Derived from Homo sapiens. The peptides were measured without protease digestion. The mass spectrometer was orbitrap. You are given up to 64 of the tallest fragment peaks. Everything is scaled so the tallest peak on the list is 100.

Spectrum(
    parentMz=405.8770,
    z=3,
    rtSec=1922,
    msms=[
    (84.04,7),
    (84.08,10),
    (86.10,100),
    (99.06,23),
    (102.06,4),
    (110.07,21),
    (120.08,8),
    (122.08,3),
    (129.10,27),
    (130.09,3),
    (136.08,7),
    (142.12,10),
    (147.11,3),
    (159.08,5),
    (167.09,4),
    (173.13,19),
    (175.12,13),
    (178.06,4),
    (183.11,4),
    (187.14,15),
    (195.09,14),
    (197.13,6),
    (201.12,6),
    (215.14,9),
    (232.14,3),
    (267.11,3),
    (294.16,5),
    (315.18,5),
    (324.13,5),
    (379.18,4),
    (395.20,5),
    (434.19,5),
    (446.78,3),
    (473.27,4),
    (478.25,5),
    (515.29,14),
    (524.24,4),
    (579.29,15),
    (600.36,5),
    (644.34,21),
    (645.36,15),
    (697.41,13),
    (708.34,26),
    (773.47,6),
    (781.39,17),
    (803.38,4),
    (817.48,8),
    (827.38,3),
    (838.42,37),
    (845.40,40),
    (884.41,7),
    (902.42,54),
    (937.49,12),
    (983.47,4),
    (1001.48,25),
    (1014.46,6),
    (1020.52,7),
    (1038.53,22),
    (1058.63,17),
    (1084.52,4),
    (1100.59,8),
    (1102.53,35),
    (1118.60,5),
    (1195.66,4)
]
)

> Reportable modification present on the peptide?
Yes; oxidation on M9.

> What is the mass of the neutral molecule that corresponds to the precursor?
From (m/z − 1.00728) × 3 we get 1214.609 Da.

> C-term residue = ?
Arginine, symbol R.

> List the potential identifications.
1. ITVGHETVM[Oxidation]GR | firm

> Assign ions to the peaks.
{"84.04": "imm(E-H2O)", "86.10": "imm(L/I)", "102.06": "imm(E)", "110.07": "imm(H)", "167.09": "internal GH-CO", "173.13": "internal TV-CO", "175.12": "y1+", "183.11": "internal TV-H2O", "187.14": "a2+", "195.09": "internal GH", "197.13": "b2-H2O+", "201.12": "internal TV", "215.14": "b2+", "232.14": "y2+", "267.11": "internal HE", "294.16": "internal VGH", "315.18": "y3-CH4SO+", "324.13": "internal GHE", "379.18": "y3+", "395.20": "internal TVGH", "478.25": "y4+", "515.29": "y5-CH4SO+", "579.29": "y5+", "644.34": "y6-CH4SO+", "708.34": "y6+", "827.38": "y7-H2O+", "838.42": "y8-CH4SO+", "845.40": "y7+", "884.41": "y8-H2O+", "902.42": "y8+", "937.49": "y9-CH4SO+", "983.47": "y9-H2O+", "1001.48": "y9+", "1038.53": "y10-CH4SO+", "1084.52": "y10-H2O+", "1102.53": "y10+"}